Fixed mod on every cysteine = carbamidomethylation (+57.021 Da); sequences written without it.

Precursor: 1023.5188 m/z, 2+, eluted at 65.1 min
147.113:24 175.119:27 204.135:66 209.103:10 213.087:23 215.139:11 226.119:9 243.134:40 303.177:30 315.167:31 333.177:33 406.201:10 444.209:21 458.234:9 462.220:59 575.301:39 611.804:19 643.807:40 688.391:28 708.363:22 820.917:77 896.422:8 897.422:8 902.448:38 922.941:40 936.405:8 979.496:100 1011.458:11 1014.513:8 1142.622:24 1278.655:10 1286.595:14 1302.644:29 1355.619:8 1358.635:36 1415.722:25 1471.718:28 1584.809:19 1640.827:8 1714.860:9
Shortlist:
1) LEYPQHQDSFLLIEEGK [90%]
PTMs: none; Calculated monoisotopic mass: 2045.0106 Da; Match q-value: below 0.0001; Protein's organism: Myxococcus xanthus; Observed mass: 2045.023 Da
Peak identities:
  147.113 y1
  204.135 y2
  215.139 a2
  226.119 internal PQ
  243.134 b2
  315.167 y3-H2O
  333.177 y3
  406.201 b3
  444.209 y4-H2O
  462.220 y4
  575.301 y5
  688.391 y6
  708.363 y12 2+
  820.917 y14 2+
  896.422 b7
  897.422 b7 iso1
  902.448 y15 2+
  1011.458 b8
  1014.513 precursor-H2O 2+
  1278.655 y11
  1358.635 b11
  1415.722 y12
  1471.718 b12
  1584.809 b13
  1640.827 y14

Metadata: Organism of origin: Myxococcus xanthus DK 1622. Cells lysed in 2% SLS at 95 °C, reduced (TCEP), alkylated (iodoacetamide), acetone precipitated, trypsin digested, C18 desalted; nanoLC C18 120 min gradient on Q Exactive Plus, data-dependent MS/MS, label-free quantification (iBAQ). Proteolysis: trypsin.